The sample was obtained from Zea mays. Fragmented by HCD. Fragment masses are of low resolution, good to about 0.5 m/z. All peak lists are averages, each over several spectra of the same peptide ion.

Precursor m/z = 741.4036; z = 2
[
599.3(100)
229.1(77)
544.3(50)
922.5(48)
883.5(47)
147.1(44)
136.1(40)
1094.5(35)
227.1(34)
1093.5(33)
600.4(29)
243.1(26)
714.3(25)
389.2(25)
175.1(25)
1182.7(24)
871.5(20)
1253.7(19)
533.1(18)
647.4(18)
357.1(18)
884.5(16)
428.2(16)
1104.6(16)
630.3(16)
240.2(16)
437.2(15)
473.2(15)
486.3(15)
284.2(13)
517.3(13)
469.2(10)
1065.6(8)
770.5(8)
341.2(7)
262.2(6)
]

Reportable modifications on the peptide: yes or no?
The answer is no.

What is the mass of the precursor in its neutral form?
First m/z − 1.00728, then × 2: 1480.793 Da.

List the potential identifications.
DIAFLAHDPLIEK - 0.99

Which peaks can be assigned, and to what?
147.1 (y1), 229.1 (b2), 389.2 (y3), 599.3 (y5), 600.4 (y5 M+1), 714.3 (y6), 883.5 (b8), 884.5 (b8 M+1), 922.5 (y8), 1093.5 (b10), 1182.7 (y10), 1253.7 (y11)

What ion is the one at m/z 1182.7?
The ion at m/z 1182.7 is y10, corresponding to the last 10 residues (FLAHDPLIEK), charge 1+.